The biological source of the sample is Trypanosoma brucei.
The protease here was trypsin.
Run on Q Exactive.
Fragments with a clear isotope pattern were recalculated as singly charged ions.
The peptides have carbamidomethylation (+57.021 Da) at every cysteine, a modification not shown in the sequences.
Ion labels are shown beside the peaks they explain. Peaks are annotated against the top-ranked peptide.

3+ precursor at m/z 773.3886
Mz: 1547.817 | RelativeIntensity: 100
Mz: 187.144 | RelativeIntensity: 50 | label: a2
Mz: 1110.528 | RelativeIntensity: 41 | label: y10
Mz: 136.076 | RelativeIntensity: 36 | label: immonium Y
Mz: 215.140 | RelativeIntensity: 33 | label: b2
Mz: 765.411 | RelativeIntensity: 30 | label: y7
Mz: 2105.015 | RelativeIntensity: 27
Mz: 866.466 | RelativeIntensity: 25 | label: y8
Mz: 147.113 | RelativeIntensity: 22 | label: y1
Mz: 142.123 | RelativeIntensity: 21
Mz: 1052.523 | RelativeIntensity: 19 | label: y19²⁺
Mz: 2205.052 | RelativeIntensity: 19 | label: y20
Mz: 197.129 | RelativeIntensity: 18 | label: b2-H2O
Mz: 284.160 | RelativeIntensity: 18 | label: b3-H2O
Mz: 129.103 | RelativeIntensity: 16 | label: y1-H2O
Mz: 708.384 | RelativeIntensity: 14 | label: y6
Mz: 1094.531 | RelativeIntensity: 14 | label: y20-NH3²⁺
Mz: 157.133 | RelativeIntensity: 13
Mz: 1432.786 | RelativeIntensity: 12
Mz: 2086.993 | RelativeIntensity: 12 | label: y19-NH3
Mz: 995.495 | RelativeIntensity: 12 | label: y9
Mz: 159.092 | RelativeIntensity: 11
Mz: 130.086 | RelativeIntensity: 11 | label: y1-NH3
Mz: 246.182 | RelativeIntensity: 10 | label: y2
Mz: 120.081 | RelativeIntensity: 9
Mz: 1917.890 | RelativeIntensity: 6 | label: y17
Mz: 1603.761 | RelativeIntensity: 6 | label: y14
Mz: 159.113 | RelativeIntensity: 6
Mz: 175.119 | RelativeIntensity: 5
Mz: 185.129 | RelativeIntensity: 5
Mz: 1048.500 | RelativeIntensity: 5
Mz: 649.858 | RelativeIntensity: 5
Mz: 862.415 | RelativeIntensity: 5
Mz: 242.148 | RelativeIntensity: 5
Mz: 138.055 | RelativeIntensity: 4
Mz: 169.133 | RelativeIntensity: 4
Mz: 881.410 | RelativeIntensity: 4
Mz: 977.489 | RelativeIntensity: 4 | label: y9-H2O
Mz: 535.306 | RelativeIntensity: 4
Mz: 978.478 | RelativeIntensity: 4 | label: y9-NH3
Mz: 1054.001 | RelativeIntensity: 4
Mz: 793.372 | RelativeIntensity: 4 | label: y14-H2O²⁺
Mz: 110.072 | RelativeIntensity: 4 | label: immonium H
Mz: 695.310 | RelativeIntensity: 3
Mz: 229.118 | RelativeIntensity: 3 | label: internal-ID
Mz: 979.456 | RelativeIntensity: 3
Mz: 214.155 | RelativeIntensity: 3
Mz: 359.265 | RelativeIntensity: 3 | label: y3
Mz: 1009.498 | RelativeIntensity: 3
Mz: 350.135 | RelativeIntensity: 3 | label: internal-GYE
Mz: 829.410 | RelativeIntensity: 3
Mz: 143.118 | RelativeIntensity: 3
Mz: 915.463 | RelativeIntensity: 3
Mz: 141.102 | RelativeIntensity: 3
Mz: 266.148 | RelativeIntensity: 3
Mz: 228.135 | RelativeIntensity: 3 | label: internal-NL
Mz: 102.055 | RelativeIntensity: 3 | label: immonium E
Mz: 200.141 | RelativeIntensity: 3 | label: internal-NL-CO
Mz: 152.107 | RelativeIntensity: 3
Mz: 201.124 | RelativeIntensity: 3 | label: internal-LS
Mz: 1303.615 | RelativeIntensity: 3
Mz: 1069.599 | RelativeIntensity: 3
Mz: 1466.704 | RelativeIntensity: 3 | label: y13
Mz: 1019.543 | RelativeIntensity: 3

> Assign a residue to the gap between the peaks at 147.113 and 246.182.
gap=99.069; residue=valine (V); residue mass=99.068

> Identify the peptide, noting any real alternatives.
ITSVNLSHNEIDETGGYELVK
Est. probability: 99%

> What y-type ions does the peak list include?
y1, y2, y3, y6, y7, y8, y9, y10, y13, y14, y17, y19 and y20.

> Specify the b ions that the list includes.
b2.

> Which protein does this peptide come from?
Paraflagellar rod component (Tb10.6k15.0810, Q38A18), residues 841 to 861.

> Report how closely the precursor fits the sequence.
Expected m/z 773.3885; deviation +0.1 ppm.